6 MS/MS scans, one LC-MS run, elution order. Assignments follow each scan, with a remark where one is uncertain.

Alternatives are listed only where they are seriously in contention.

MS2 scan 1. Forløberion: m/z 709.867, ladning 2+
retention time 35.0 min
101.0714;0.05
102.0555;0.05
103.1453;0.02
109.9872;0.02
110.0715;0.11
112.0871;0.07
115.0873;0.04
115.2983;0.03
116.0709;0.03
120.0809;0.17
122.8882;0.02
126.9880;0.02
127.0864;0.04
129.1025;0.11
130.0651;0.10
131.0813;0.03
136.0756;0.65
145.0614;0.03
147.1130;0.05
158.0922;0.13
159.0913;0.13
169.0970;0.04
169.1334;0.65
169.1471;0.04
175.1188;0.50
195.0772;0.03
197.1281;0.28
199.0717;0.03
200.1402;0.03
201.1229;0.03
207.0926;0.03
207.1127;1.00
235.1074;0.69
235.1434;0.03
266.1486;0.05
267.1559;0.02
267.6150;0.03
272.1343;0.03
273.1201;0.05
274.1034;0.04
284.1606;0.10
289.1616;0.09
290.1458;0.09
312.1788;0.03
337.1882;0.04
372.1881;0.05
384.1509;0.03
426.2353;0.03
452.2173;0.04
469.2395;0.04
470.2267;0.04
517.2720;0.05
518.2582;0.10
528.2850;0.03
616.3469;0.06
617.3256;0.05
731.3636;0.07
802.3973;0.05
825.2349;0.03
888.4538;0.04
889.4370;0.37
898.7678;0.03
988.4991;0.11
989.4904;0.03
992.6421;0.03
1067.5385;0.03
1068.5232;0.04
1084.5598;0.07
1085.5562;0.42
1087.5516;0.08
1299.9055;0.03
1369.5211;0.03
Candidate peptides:
1) AYVPVSANVVEN[Deamidated]R (prob. 65%)
2) AYVPVSAN[Deamidated]VVENR (prob. 30%)
The peaks do not settle the modification site.
Labelled peaks (top candidate): 175.1188 [y1 +R]; 290.1458 [y2 +N[Deamidated]]; 518.2582 [y4 +VE]; 731.3636 [y6 +NV]; 889.4370 [y8 +SA]; 988.4991 [y9 +V]; 1085.5562 [y10 +P]; 235.1074 [b2 +AY]; 617.3256 [b6]; 802.3973 [b8 +AN]; 158.0922 [y1-NH3]; 272.1343 [y2-H2O]; 273.1201 [y2-NH3]; 1067.5385 [y10-H2O]; 1068.5232 [y10-NH3]; 207.1127 [a2]; 169.1334 [int. VP-CO]; 197.1281 [int. VP]; 266.1486 [int. PVS-H2O]; 284.1606 [int. PVS]; 372.1881 [int. VSAN]; 469.2395 [int. PVSAN]; 102.0555 [E immonium]; 112.0871 [R-NH3 immonium]; 136.0756 [Y immonium]

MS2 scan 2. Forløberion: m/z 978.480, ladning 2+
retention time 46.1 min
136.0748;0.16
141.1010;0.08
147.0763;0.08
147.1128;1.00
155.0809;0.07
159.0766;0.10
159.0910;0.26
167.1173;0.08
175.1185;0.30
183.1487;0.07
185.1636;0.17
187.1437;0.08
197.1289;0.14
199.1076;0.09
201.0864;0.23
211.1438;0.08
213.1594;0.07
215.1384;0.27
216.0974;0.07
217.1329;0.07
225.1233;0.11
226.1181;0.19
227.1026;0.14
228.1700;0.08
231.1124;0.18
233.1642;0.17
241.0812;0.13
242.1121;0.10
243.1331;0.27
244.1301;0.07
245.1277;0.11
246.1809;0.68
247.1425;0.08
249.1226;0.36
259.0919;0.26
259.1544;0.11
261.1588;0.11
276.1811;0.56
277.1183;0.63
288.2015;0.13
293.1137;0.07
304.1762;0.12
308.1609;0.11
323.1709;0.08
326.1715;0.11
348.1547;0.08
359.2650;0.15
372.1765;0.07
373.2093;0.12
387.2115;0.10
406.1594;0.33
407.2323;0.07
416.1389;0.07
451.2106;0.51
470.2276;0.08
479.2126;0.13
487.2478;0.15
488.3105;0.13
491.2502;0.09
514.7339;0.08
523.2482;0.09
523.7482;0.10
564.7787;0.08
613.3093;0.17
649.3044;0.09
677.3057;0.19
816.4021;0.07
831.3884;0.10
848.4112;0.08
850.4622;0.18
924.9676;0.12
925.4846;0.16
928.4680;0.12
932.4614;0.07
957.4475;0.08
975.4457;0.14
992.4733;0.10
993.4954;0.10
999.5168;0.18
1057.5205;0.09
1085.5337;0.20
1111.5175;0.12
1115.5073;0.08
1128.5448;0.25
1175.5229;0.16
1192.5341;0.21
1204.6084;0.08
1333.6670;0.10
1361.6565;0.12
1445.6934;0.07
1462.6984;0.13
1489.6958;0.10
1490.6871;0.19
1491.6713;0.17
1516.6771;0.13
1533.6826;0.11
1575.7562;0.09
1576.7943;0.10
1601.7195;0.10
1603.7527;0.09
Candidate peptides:
1) RFM[Oxidation]PEK[Carbamyl]GSAEFEELVK (prob. 90%)
PTMs: oxidation on M3 and carbamylation on K6
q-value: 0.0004
Residues whose order the peaks leave open: R1-F2, P4-E5, G7-S8, A9-E10, F11-E12
Labelled peaks: 147.1128 [y1 +K]; 246.1809 [y2 +V]; 359.2650 [y3 +L]; 488.3105 [y4 +E]; 304.1762 [b2 +RF]; 451.2106 [b3 +M[Oxidation]]; 677.3057 [b5 +PE]; 848.4112 [b6 +K[Carbamyl]]; 992.4733 [b8 +GS]; 1192.5341 [b10 +AE]; 228.1700 [y2-H2O]; 387.2115 [b3-CH4SO]; 613.3093 [b5-CH4SO]; 831.3884 [b6-NH3]; 928.4680 [b8-CH4SO]; 975.4457 [b8-NH3]; 523.2482 [b9-H2O^2]; 1128.5448 [b10-CH4SO]; 1175.5229 [b10-NH3]; 276.1811 [a2]; 216.0974 [int. GSA]; 348.1547 [int. AEF]; 372.1765 [int. EEL]; 406.1594 [int. EFE]; 523.7482 [b9-H2O^2+i]

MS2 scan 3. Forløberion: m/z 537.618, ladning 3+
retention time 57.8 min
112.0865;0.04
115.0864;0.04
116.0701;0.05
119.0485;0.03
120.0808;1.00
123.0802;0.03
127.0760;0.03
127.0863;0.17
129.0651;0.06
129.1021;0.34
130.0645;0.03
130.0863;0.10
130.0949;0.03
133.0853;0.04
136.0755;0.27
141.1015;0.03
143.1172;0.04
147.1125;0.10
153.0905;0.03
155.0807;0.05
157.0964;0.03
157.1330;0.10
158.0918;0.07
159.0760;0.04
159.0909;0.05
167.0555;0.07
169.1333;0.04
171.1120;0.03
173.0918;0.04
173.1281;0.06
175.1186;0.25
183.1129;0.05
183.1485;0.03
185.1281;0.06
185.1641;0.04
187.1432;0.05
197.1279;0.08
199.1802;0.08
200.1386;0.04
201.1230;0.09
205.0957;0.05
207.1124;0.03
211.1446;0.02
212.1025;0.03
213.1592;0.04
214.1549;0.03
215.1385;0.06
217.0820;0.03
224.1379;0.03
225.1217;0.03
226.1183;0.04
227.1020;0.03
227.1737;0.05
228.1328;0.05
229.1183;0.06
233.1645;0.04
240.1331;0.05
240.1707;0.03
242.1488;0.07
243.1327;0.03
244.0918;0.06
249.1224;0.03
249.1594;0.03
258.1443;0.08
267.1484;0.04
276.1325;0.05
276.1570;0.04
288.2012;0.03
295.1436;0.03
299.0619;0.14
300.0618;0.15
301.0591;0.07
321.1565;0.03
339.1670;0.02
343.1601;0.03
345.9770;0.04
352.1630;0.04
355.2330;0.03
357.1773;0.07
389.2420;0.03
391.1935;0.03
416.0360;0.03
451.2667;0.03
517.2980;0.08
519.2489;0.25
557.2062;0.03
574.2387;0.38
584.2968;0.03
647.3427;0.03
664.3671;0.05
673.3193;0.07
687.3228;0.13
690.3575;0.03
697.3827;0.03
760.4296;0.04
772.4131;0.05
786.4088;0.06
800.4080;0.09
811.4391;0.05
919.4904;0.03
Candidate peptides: no confident match

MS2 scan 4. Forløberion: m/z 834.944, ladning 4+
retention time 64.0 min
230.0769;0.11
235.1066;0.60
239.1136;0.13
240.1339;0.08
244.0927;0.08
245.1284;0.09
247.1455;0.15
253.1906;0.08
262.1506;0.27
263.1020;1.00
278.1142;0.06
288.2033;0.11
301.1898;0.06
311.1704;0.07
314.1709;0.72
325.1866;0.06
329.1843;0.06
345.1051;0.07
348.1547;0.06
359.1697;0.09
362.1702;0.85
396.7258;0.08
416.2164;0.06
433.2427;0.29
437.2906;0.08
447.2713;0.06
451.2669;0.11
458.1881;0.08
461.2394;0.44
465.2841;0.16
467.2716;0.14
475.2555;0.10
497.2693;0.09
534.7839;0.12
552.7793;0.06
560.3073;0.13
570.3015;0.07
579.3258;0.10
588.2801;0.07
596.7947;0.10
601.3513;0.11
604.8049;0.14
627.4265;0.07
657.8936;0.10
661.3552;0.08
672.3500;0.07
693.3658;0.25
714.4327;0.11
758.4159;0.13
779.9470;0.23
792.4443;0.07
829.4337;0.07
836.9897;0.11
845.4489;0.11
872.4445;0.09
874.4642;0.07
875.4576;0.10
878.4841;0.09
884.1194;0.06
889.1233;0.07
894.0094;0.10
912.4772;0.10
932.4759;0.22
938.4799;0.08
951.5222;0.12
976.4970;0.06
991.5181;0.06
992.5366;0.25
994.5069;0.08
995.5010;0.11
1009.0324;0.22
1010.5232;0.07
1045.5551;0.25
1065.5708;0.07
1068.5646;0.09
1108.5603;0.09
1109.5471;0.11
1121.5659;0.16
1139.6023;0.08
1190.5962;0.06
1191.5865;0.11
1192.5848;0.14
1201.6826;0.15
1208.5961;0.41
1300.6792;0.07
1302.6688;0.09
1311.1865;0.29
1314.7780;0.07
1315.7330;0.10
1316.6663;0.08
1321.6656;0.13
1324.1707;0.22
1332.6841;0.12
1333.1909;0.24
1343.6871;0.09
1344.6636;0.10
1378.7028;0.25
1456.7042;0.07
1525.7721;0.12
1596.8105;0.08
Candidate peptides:
1) VVDFVIPVNRPGK[Succinyl]FEAFLGSENKNQYLR (prob. 25%)
2) VVDFVIPVNRPGK[Succinyl]FEAFGLSENKNQYLR (prob. 15%)
The order of two neighbouring residues is in doubt.
Labelled peaks (top candidate): 288.2033 [y2 +LR]; 451.2669 [y3 +Y]; 579.3258 [y4 +Q]; 693.3658 [y5 +N]; 1208.5961 [y10]; 604.8049 [y10^2]; 1332.6841 [y22^2]; 314.1709 [b3 +VVD]; 461.2394 [b4 +F]; 560.3073 [b5 +V]; 1190.5962 [y10-H2O]; 1191.5865 [y10-NH3]; 1324.1707 [y22-NH3^2]; 433.2427 [a4]; 311.1704 [int. PVN]; 348.1547 [int. FEA]; 362.1702 [int. VDF]; 467.2716 [int. PVNR]; 475.2555 [int. DFVI]; 1192.5848 [y10-NH3+i]; 1333.1909 [y22^2+i]

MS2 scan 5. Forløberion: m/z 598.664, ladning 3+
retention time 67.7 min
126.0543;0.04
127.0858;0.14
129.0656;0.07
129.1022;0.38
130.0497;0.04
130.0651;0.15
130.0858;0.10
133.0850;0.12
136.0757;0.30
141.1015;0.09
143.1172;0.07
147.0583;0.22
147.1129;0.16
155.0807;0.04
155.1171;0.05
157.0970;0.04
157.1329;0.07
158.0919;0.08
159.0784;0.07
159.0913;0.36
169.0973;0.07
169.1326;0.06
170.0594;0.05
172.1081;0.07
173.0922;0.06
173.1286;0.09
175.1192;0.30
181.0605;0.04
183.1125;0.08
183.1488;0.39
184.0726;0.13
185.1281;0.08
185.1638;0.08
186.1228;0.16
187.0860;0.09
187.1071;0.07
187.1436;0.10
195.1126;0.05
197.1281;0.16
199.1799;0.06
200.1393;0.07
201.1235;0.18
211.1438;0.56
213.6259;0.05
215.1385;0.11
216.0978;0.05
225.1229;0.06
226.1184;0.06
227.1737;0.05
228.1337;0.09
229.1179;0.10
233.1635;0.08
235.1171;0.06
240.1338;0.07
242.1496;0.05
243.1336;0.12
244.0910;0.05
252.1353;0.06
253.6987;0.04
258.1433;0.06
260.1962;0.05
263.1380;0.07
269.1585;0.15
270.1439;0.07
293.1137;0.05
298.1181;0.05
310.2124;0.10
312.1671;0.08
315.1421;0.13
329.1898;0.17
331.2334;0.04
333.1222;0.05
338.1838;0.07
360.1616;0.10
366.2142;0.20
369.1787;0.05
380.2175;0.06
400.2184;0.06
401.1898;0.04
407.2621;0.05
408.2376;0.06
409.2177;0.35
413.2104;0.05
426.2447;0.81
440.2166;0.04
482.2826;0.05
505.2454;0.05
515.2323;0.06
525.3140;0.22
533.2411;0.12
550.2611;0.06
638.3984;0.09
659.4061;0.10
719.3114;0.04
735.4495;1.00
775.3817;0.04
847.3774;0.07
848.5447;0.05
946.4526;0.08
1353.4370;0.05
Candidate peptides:
1) TGC[Propionamide]SLWQVLPLVPPGR (prob. 85%)
PTMs: propionamide on C3
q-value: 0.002
Residues whose order the peaks leave open: T1-G2, S4-L5, P14-G15
Labelled peaks: 175.1192 [y1 +R]; 329.1898 [y3 +PG]; 426.2447 [y4 +P]; 213.6259 [y4^2]; 525.3140 [y5 +V]; 638.3984 [y6 +L]; 735.4495 [y7 +P]; 848.5447 [y8 +L]; 159.0784 [b2 +TG]; 333.1222 [b3 +C[Propionamide]]; 533.2411 [b5 +SL]; 719.3114 [b6 +W]; 847.3774 [b7 +Q]; 946.4526 [b8 +V]; 158.0919 [y1-NH3]; 312.1671 [y3-NH3]; 408.2376 [y4-H2O]; 409.2177 [y4-NH3]; 515.2323 [b5-H2O]; 505.2454 [a5]; 252.1353 [int. PPG]; 310.2124 [int. VLP]; 407.2621 [int. PLVP]; 159.0913 [W immonium]

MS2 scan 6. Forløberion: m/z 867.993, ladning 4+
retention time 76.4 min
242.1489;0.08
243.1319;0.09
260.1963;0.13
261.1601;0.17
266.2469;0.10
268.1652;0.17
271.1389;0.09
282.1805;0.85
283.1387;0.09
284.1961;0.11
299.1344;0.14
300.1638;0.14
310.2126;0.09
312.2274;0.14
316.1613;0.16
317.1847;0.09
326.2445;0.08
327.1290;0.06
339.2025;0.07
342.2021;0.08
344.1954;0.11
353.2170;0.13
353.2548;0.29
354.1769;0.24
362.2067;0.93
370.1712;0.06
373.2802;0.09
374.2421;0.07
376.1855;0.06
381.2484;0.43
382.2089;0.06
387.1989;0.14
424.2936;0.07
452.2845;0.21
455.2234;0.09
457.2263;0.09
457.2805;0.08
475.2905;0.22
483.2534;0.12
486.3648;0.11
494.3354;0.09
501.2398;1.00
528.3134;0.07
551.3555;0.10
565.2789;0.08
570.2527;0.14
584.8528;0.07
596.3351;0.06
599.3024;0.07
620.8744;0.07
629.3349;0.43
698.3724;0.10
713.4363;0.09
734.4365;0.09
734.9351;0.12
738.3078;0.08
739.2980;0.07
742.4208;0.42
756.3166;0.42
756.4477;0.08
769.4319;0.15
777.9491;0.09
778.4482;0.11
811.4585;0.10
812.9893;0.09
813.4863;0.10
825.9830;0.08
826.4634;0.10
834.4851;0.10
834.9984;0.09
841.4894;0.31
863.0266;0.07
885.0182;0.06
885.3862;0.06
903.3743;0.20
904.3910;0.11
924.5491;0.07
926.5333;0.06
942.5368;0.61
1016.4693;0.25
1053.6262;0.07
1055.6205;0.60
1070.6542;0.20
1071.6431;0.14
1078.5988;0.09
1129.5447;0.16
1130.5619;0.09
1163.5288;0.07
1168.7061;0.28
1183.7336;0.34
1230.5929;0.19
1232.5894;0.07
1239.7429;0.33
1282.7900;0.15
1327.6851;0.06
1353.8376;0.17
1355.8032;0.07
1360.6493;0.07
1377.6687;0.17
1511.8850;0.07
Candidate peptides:
1) TIFLPQQTDADFILVVLSGK[Carbamyl]AILTVLKPNDR (prob. 85%)
PTMs: carbamylation on K20
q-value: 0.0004
Residues whose order the peaks leave open: T1-F3, P5-D11, I13-V16, G19-K20, P28-R31
Labelled peaks: 501.2398 [y4]; 629.3349 [y5 +K]; 742.4208 [y6 +L]; 841.4894 [y7 +V]; 942.5368 [y8 +T]; 1055.6205 [y9 +L]; 528.3134 [y9^2]; 1168.7061 [y10 +I]; 584.8528 [y10^2]; 1239.7429 [y11 +A]; 734.4365 [y13^2 +GK[Carbamyl]]; 777.9491 [y14^2 +S]; 834.4851 [y15^2 +L]; 362.2067 [b3 +TIF]; 475.2905 [b4 +L]; 1230.5929 [b11]; 1377.6687 [b12 +F]; 769.4319 [y14-NH3^2]; 825.9830 [y15-NH3^2]; 924.5491 [y17-H2O^2]; 344.1954 [b3-H2O]; 457.2805 [b4-H2O]; 1360.6493 [b12-NH3]; 300.1638 [int. GK[Carbamyl]A]; 312.2274 [int. LVV]; 316.1613 [int. SGK[Carbamyl]]; 326.2445 [int. ILV]; 327.1290 [int. PND]; 339.2025 [int. LPQ]; 354.1769 [int. PQQ]; 374.2421 [int. IFL]; 376.1855 [int. DFI]; 387.1989 [int. SGK[Carbamyl]A]; 455.2234 [int. PQQT]; 570.2527 [int. PQQTD]; 734.9351 [y13^2+i]; 778.4482 [y14^2+i]

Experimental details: Enzyme: trypsin. The experiment used HCD for fragmentation.